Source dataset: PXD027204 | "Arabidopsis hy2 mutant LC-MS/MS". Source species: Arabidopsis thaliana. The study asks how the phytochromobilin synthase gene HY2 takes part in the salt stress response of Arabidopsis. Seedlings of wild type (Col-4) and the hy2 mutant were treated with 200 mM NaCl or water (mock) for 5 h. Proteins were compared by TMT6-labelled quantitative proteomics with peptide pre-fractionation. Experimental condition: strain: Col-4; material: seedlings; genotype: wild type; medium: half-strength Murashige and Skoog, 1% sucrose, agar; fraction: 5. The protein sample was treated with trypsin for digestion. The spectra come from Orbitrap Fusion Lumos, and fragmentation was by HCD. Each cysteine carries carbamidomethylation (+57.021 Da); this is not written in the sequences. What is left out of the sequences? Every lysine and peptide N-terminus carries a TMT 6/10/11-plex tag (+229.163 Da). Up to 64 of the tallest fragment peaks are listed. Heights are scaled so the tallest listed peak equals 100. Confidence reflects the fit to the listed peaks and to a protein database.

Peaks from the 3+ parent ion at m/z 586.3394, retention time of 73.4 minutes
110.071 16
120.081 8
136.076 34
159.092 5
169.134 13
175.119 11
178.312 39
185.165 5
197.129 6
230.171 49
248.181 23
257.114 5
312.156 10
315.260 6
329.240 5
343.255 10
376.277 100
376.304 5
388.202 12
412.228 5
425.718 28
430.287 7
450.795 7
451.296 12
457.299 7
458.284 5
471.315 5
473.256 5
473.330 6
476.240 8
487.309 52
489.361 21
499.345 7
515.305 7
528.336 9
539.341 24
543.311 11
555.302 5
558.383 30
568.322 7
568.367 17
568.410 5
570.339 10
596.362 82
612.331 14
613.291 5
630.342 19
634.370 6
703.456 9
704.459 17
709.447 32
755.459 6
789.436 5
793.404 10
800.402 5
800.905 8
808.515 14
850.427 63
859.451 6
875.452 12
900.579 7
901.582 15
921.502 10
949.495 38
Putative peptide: GGGAASYGVVLGYK
Conf.: very strong, 99%
Modified residues: only the fixed ones
Theoretical neutral mass: 1755.9925 Da
Bond coverage: 9 of 13
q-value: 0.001
Precursor neutral mass: 1755.996 Da
Ions assigned:
110.071 16 n/a
120.081 8 n/a
136.076 34 immonium Y
159.092 5 n/a
169.134 13 n/a
175.119 11 n/a
178.312 39 n/a
185.165 5 n/a
197.129 6 n/a
230.171 49 intact tag
248.181 23 n/a
257.114 5 n/a
312.156 10 n/a
315.260 6 n/a
329.240 5 n/a
343.255 10 n/a
376.277 100 y1
376.304 5 n/a
388.202 12 n/a
412.228 5 n/a
425.718 28 n/a
430.287 7 n/a
450.795 7 n/a
451.296 12 n/a
457.299 7 n/a
458.284 5 n/a
471.315 5 n/a
473.256 5 n/a
473.330 6 n/a
476.240 8 n/a
487.309 52 n/a
489.361 21 n/a
499.345 7 n/a
515.305 7 n/a
528.336 9 n/a
539.341 24 y2
543.311 11 b5
555.302 5 n/a
558.383 30 n/a
568.322 7 n/a
568.367 17 n/a
568.410 5 n/a
570.339 10 n/a
596.362 82 y3
612.331 14 b6-H2O
613.291 5 n/a
630.342 19 b6
634.370 6 y10-H2O 2+
703.456 9 n/a
704.459 17 n/a
709.447 32 y4
755.459 6 n/a
789.436 5 n/a
793.404 10 b7
800.402 5 n/a
800.905 8 n/a
808.515 14 y5
850.427 63 b8
859.451 6 n/a
875.452 12 n/a
900.579 7 n/a
901.582 15 n/a
921.502 10 a9
949.495 38 b9